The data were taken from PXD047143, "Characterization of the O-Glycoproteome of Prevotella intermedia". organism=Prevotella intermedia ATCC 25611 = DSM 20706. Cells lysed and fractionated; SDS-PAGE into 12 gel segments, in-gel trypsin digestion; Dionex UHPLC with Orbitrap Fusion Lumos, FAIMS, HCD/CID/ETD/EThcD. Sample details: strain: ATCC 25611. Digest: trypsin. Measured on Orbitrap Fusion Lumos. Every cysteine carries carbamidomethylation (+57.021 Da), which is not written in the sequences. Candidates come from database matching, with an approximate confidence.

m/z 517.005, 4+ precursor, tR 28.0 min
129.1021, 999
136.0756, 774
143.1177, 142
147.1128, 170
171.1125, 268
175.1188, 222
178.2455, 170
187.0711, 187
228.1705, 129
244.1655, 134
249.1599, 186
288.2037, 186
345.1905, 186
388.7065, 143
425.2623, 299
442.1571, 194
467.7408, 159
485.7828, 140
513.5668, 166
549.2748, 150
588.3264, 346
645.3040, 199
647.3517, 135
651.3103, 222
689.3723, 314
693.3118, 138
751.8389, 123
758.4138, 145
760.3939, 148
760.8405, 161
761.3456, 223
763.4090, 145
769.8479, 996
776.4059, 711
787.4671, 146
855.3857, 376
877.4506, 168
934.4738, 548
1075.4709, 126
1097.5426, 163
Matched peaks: 175.1188 y1, 288.2037 y2, 425.2623 y3, 588.3264 y4, 689.3723 y5, 345.1905 y5^2, 776.4059 y6, 388.7065 y6^2, 877.4506 y7, 934.4738 y8, 467.7408 y8^2, 1097.5426 y9, 549.2748 y9^2, 769.8479 y14^2, 513.5668 y14^3, 651.3103 y18^3, 171.1125 b2, 645.3040 b13^2, 760.8405 y14-18^2, 143.1177 a2, 187.0711 internal GE, 228.1705 internal VK, 442.1571 internal PGN[Deamidated]GD, 136.0756 immonium Y, 761.3456 y14-18^2 iso1
Proposed sequence: LGEVKPGN[Deamidated]GDYGTSTYHIR
ID confidence: 0.90
Mods: deamidation on N8
Explained intensity: 69%
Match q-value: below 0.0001
Neutral mass: 2063.991 Da
Residues the ladder does not order: E3-K5, P6-D10